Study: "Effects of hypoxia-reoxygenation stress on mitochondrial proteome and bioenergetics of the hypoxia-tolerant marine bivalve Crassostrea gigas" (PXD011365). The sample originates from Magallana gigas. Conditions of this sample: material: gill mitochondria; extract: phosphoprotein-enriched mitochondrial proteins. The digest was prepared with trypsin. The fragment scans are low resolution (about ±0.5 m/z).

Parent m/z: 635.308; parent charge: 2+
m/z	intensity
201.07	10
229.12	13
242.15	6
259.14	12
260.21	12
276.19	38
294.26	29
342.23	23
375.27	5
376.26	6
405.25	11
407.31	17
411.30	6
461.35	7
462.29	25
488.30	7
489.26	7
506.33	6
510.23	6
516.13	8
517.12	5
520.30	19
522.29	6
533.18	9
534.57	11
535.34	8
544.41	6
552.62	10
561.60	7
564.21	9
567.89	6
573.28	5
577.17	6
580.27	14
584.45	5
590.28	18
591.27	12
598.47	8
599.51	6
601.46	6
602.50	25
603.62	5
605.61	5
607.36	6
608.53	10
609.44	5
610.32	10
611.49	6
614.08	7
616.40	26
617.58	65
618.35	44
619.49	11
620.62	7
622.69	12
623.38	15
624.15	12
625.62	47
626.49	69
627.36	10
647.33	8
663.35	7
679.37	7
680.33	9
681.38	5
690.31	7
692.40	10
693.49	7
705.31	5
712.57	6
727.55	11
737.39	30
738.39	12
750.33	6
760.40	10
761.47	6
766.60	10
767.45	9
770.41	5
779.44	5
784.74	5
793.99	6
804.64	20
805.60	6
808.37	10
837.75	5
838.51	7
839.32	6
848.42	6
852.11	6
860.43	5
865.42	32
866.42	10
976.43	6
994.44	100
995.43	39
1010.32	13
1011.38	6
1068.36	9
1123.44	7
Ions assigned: 260.21 [y2], 375.27 [y3], 462.29 [y4], 590.28 [y5], 737.39 [y6], 865.42 [y7], 994.44 [y8], 276.19 [b2], 405.25 [b3], 533.18 [b4], 680.33 [b5], 808.37 [b6], 1010.32 [b8], 1123.44 [b9], 242.15 [y2-H2O], 573.28 [y5-NH3], 848.42 [y7-NH3], 976.43 [y8-H2O], 259.14 [b2-NH3], 516.13 [b4-NH3], 663.35 [b5-NH3], 626.49 [precursor-H2O^2], 681.38 [b5 13C], 738.39 [y6 13C], 866.42 [y7 13C], 995.43 [y8 13C], 1011.38 [b8 13C]
Candidates:
1) FQEQFQSDLK (prob. 0.99)
Mods: none | Elemental formula: C57H84N14O19 | Explained intensity: 39% | Bonds covered: 8 of 9 | Residues whose order the peaks leave open: F1-Q2